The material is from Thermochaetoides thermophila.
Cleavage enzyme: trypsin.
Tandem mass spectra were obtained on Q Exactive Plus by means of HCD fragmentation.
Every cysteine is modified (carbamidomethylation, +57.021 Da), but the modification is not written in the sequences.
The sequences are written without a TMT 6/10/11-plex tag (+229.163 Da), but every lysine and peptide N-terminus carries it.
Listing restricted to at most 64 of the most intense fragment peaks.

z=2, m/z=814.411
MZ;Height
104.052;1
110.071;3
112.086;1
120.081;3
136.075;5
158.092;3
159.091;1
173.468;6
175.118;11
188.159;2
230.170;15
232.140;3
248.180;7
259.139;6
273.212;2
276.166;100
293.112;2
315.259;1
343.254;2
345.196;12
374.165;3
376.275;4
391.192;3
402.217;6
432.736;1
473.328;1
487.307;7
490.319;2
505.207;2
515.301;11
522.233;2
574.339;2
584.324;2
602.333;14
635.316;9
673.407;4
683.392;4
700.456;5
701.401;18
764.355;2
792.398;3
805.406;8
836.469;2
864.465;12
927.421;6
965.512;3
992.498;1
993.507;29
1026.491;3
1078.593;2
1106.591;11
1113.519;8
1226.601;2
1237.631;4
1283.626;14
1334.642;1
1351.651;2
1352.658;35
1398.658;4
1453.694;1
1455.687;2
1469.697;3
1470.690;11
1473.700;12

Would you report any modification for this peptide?
No, none.

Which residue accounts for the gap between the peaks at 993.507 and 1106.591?
Taking the difference yields 113.084, in agreement with leucine or isoleucine (L/I), residue mass 113.084.

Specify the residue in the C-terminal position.
R (arginine).

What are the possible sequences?
1) DGLSVYELMDTR (confidence 99%)

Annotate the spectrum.
175.118 (y1) | 276.166 (y2) | 391.192 (y3) | 522.233 (y4) | 635.316 (y5) | 764.355 (y6) | 927.421 (y7) | 1026.491 (y8) | 1113.519 (y9) | 1226.601 (y10) | 1283.626 (y11) | 345.196 (b1) | 402.217 (b2) | 515.301 (b3) | 602.333 (b4) | 701.401 (b5) | 864.465 (b6) | 993.507 (b7) | 1106.591 (b8) | 1237.631 (b9) | 1352.658 (b10) | 1453.694 (b11) | 158.092 (y1-17) | 259.139 (y2-17) | 374.165 (y3-17) | 505.207 (y4-17) | 584.324 (b4-18) | 683.392 (b5-18) | 1334.642 (b10-18) | 487.307 (a3) | 574.339 (a4) | 673.407 (a5) | 836.469 (a6) | 965.512 (a7) | 1078.593 (a8) | 805.406 (parent-18^2) | 293.112 (int(YE)) | 104.052 (imm(M)) | 112.086 (imm(R-17)) | 136.075 (imm(Y)) | 230.170 (cleaved tag)

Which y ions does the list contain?
y1, y2, y3, y4, y5, y6, y7, y8, y9, y10 and y11.

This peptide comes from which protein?
Inosine-5'-monophosphate dehydrogenase (CTHT_0060430, G0SF13, Chaetomium thermophilum), residues 33 to 44.

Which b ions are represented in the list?
b1, b2, b3, b4, b5, b6, b7, b8, b9, b10 and b11.

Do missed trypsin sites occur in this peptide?
No site was missed.